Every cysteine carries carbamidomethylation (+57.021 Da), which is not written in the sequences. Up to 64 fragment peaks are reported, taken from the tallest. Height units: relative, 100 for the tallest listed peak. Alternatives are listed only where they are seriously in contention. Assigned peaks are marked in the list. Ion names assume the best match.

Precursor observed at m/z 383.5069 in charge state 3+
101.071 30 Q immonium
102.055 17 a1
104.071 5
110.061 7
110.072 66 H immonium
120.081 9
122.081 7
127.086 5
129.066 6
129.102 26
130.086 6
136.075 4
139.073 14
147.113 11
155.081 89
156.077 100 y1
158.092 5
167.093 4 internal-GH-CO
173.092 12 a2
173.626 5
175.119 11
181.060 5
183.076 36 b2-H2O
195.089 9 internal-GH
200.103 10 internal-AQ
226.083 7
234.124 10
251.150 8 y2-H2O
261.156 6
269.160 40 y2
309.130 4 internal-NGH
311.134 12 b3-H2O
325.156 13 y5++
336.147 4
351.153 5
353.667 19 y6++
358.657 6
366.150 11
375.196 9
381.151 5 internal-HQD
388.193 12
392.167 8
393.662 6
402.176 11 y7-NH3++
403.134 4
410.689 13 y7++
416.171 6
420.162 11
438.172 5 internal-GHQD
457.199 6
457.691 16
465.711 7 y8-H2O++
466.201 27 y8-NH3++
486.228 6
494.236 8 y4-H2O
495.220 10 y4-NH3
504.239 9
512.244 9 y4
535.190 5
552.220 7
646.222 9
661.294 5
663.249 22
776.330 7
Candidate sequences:
#1 EAQNGHQDLH 99%
Mods: none
Calculated monoisotopic mass: 1147.5006 Da
Intensity explained: 54%
Cleavages seen: 6 of 9
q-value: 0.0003
Protein's organism: Marchantia polymorpha
Measured neutral mass: 1147.499 Da

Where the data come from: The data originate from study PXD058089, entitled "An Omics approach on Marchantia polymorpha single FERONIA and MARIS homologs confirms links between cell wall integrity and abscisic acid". Organism(s): Marchantia polymorpha. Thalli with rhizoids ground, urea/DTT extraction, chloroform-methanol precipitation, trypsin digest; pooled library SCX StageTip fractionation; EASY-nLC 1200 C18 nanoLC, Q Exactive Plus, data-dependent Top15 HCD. The sample: run type: fraction series; material: thallus with rhizoids; pooled conditions: Tak-1, Tak-2, Mpfer-1, Mpmri-1; extract: strong cation exchange fractionation; fraction: SCX fraction 6. Proteins were proteolysed with trypsin. MS2 spectra: HCD, acquired on Q Exactive Plus.